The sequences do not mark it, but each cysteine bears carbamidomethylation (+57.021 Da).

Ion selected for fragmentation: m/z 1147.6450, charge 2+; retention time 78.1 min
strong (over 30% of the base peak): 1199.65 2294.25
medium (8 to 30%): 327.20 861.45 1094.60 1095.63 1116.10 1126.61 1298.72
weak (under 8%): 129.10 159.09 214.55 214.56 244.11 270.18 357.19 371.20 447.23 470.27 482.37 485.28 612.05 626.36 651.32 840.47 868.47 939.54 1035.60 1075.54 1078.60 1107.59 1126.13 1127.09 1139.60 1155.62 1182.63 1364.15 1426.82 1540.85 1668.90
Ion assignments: 651.32 -> y5, 861.45 -> y7, 1199.65 -> y10, 1298.72 -> y11, 1426.82 -> y12, 1540.85 -> y13, 1668.90 -> y14, 270.18 -> b2, 327.20 -> b3, 626.36 -> b5, 868.47 -> b7, 1095.63 -> b9, 1182.63 -> y10-NH3, 1078.60 -> b9-NH3, 129.10 -> a1, 840.47 -> a7, 244.11 -> int GW, 357.19 -> int LGW, 371.20 -> int QNK, 470.27 -> int LGWI, 159.09 -> immonium W
Best match: [+43.0058]-LLGWIQNKVPQLPITNFNR (0.85)
PTMs: carbamylation on the N-terminus; Elemental formula: C106H168N30O27; Theoretical neutral mass: 2293.2695 Da; Matched intensity: 68%; Bond coverage: 9 of 18; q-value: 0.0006; Residues whose order the peaks leave open: L1-L2, W4-I5, P10-L12, P13-I14, T15-R19

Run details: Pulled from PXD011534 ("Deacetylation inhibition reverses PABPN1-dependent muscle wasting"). The sample comes from Mus musculus. Recorded for this sample: genotype: PABPN1 knockdown (shRNA); extract: acetyl-lysine peptide enrichment. Peptides were generated by digestion with trypsin. Source instrument: Q Exactive.